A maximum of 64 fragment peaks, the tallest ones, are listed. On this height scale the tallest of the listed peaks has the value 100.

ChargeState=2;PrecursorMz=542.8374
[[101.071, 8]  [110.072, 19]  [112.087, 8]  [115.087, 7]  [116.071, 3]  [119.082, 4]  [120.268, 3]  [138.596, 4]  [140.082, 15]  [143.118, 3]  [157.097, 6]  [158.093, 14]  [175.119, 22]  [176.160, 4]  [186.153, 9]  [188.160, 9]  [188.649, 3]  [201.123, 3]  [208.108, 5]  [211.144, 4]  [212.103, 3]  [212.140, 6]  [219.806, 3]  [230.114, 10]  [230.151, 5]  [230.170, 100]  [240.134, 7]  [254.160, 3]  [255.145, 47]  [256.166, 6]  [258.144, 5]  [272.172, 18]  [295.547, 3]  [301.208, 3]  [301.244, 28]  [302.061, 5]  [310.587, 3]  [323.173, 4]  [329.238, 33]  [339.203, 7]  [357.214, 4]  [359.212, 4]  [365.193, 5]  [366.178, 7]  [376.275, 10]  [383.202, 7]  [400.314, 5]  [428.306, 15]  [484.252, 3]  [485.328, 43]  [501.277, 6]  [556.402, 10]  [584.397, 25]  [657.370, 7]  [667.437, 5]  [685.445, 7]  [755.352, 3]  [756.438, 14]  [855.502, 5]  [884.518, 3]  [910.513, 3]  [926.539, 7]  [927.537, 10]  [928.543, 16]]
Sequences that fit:
1. [+229.1629]-VVGVTQPR (0.99)
Calculated monoisotopic mass: 1083.6603 Da
Mass error: -0.1 ppm
Explained intensity: 70%
Bonds covered: 7 of 7
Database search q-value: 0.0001
Protein's organism: Homo sapiens
Measured neutral mass: 1083.660 Da
Peak assignments: 101.071 -> immonium Q; 112.087 -> immonium R-NH3; 157.097 -> int VG; 158.093 -> y1-NH3; 175.119 -> y1; 201.123 -> int VT; 212.103 -> int TQ-H2O; 230.114 -> int TQ; 230.170 -> intact tag; 240.134 -> int GVT-H2O; 254.160 -> y2-H2O; 255.145 -> y2-NH3; 256.166 -> int VGV; 258.144 -> int GVT; 272.172 -> y2; 301.244 -> a1; 329.238 -> b1; 357.214 -> int VGVT; 383.202 -> y3-NH3; 400.314 -> a2; 428.306 -> b2; 484.252 -> y4-NH3; 485.328 -> b3; 501.277 -> y4; 556.402 -> a4; 584.397 -> b4; 657.370 -> y6; 667.437 -> b5-H2O; 685.445 -> b5; 756.438 -> y7

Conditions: Species of origin: Homo sapiens. Sample conditions: strain: HEK293; material: cell lysate; treatment: anti-myc co-immunoprecipitation (PMP22 bait); extract: anti-myc immunoprecipitate; method: TMT 6-plex, MudPIT LC-MS/MS. The proteins had been digested by trypsin. Acquired with HCD fragmentation.